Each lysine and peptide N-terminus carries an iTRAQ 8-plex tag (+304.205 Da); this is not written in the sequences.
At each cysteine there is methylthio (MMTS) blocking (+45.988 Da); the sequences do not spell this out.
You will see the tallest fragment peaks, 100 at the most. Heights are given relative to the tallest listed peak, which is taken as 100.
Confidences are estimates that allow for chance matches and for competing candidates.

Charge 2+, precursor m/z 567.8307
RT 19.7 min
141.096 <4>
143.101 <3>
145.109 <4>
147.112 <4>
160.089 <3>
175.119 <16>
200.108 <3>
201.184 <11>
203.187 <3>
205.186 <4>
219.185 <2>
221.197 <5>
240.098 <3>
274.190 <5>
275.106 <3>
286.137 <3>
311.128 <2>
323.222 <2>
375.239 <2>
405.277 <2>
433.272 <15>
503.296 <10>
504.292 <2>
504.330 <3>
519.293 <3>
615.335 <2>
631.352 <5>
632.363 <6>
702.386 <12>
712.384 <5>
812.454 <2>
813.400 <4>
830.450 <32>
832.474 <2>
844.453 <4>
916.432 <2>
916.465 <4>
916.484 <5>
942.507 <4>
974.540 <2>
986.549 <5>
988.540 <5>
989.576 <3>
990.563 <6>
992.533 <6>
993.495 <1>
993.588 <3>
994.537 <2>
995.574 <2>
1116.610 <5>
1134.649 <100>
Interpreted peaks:
* 175.12 = y1
* 274.19 = y2
* 375.24 = y3
* 405.28 = a1
* 433.27 = b1
* 503.30 = y4
* 615.34 = b3-NH3
* 631.35 = y5
* 632.36 = b3
* 702.39 = y6
* 844.45 = b5-NH3
* 1134.65 = precursor
Interpretation: QAQQTVR, confident
Molecular formula: C40[13C]7H83N16[15N]O15; Calculated mass: 1133.6460 Da; Precursor mass error: +0.8 ppm; Bonds covered: 6 of 6; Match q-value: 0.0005; Protein match: Stalled ribosome sensor GCN1 (GCN1, Q92616); Position in protein: 583-589; Order not shown by the fragments: none

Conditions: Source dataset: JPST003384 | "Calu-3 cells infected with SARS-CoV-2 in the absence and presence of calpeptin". Origin (species): Homo sapiens. Conditions of this sample: strain: Calu-3; material: cells. Cleavage enzyme: trypsin. Instrument | TripleTOF 5600.